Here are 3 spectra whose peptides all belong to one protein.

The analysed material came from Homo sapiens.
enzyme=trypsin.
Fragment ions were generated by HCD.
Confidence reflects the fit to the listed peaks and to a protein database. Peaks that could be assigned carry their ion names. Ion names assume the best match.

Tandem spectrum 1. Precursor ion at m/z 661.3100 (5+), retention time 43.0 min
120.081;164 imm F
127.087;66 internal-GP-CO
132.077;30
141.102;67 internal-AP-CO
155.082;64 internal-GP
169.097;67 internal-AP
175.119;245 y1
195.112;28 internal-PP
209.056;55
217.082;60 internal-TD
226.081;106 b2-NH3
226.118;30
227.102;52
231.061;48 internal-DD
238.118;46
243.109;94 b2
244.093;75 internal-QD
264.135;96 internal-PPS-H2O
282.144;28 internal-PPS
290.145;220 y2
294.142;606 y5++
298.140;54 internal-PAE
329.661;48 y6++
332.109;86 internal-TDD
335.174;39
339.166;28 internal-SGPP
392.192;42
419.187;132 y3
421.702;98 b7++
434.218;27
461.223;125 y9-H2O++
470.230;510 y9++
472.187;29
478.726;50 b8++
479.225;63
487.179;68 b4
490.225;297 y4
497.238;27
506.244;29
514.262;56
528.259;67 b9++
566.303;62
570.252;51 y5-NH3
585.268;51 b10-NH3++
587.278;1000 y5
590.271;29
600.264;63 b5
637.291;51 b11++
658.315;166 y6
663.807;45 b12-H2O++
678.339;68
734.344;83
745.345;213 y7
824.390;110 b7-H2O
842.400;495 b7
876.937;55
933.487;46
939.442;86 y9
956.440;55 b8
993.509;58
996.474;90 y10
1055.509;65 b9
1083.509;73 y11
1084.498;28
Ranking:
1) NQDEINKNVMSAFGLTDDQVSGPPSAPAEDR, 99%

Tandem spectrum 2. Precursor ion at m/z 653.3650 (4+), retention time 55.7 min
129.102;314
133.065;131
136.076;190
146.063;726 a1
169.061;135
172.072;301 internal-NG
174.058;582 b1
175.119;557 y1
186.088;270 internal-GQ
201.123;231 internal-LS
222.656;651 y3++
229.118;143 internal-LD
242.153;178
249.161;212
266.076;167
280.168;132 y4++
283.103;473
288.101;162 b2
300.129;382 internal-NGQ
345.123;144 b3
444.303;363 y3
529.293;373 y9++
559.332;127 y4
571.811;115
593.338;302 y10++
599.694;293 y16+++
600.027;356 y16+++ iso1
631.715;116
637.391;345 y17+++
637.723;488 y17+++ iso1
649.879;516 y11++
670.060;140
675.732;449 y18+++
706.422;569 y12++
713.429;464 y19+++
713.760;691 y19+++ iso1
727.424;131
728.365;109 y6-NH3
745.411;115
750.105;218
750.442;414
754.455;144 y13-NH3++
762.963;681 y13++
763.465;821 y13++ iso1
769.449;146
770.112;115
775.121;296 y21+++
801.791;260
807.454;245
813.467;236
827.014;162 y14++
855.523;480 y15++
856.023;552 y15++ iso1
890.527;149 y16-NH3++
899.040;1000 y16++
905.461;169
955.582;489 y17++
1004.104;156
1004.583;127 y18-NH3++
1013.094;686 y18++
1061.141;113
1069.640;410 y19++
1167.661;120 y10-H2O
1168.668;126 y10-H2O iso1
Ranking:
1) (ac)-MNGQLDLSGKLIIKAQLGEDIRR, 99%

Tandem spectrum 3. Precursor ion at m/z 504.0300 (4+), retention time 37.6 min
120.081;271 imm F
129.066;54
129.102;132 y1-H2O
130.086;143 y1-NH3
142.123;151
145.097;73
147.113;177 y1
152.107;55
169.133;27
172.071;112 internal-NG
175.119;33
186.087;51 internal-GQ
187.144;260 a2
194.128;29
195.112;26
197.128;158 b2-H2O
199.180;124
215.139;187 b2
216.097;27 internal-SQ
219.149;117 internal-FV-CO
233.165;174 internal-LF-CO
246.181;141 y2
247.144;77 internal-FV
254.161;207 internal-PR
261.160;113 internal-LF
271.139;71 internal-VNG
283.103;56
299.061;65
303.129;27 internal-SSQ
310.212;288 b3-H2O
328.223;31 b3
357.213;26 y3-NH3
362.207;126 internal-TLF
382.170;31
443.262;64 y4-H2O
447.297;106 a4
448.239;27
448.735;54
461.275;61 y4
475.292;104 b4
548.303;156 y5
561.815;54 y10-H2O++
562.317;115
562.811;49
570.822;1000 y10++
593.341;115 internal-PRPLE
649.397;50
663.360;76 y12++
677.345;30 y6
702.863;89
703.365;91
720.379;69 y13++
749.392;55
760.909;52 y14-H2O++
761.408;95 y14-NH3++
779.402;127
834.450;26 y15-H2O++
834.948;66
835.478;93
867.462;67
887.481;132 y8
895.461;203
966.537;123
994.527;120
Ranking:
1) LTLFVNGQPRPLESSQVK, 99%

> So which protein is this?
Protein TFG (TFG, Q92734).

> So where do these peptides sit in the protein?
MNGQLDLSGKLIIKAQLGEDIRR (1-23), LTLFVNGQPRPLESSQVK (86-103), NQDEINKNVMSAFGLTDDQVSGPPSAPAEDR (173-203).

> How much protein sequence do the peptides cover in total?
That is 72 of 400 residues, so 18%.